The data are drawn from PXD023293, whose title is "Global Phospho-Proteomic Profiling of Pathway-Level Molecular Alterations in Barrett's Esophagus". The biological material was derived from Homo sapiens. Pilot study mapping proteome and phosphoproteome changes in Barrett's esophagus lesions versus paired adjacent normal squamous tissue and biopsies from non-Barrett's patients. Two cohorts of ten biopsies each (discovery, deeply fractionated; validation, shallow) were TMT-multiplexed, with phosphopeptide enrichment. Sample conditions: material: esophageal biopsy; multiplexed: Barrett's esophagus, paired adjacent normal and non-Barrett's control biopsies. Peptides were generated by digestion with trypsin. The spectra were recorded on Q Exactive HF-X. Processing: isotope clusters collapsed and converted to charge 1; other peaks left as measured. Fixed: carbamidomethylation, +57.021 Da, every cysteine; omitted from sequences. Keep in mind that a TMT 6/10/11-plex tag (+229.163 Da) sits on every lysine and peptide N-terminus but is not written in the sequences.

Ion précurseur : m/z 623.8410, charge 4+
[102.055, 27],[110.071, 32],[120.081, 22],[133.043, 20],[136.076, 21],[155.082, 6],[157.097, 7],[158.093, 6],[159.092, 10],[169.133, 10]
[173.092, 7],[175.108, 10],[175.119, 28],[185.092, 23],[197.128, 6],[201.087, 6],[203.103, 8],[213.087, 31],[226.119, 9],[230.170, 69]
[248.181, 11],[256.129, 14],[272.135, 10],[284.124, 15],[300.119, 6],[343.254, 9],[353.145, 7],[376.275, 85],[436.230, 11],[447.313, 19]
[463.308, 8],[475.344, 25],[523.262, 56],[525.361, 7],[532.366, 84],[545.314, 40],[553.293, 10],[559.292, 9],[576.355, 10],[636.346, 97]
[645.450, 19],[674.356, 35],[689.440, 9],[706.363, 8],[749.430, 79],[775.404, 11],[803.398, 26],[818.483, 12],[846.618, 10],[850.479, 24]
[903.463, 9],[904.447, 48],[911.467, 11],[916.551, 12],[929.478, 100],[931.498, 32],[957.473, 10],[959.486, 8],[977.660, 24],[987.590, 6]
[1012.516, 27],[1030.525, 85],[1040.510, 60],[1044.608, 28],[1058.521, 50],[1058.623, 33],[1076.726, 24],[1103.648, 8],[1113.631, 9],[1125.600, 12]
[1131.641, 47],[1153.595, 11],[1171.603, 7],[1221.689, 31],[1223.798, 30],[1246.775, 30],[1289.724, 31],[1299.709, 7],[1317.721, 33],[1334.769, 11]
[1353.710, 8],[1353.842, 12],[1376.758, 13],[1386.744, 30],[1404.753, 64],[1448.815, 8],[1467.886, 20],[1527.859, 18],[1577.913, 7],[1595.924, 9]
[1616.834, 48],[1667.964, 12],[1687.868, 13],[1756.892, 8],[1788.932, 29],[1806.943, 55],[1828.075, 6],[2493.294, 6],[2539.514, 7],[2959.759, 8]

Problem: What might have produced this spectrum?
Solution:
1. KQEAESWSPDACLGVK, probability 0.99

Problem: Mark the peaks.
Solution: 102.055 (imm(E)); 133.043 (imm(C(cam))); 159.092 (imm(W)); 230.170 (tag ion); 284.124 (int(PDA)); 300.119 (int(SPD)); 376.275 (y_1); 475.344 (y_2); 532.366 (y_3); 645.450 (y_4); 1044.608 (b_5); 1103.648 (a_6); 1113.631 (b_6-18); 1131.641 (b_6); 1289.724 (a_7); 1299.709 (b_7-18); 1317.721 (b_7); 1376.758 (a_8); 1386.744 (b_8-18); 1404.753 (b_8); 1616.834 (b_10); 1687.868 (b_11)